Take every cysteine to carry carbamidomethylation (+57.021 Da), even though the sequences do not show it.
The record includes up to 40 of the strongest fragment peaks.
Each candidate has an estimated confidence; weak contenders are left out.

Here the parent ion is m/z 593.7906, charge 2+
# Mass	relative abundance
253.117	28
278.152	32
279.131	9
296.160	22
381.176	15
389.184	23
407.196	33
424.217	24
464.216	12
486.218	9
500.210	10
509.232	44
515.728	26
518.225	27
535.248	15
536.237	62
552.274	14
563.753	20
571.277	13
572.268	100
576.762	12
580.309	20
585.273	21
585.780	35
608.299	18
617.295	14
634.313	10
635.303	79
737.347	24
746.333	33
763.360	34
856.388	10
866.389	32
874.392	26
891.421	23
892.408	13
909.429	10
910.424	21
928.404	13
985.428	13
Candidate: ALE[-18.0106]QQVEEMK
Confidence in the match: 90%
Next best: none
Modified residues: dehydration on E3; Elemental formula: C50H83N13O18S; Mass error: -2.8 ppm; Explained intensity: 54%; Protein match: Myosin-9 (MYH9, P35579); Position in protein: 1529-1538
Annotation:
278.152 y2
407.196 y3
536.237 y4
635.303 y5
763.360 y6
891.421 y7
296.160 b3
424.217 b4
552.274 b5
909.429 b8
389.184 y3-H2O
518.225 y4-H2O
617.295 y5-H2O
746.333 y6-NH3
874.392 y7-NH3
985.428 y8-NH3
535.248 b5-NH3
634.313 b6-NH3
892.408 b8-NH3
585.273 p-NH3^2
486.218 internal-QVEE

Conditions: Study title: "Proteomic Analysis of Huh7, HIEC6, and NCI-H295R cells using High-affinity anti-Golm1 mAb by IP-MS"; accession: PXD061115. The sample analysed here came from Homo sapiens. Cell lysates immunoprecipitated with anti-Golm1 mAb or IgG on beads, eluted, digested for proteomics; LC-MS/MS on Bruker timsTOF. Sample details: strain: NCI-H295R; treatment: control IgG pull-down; extract: immunoprecipitation. Protease used: trypsin. Mass spectrometer used: Bruker Daltonics timsTOF series.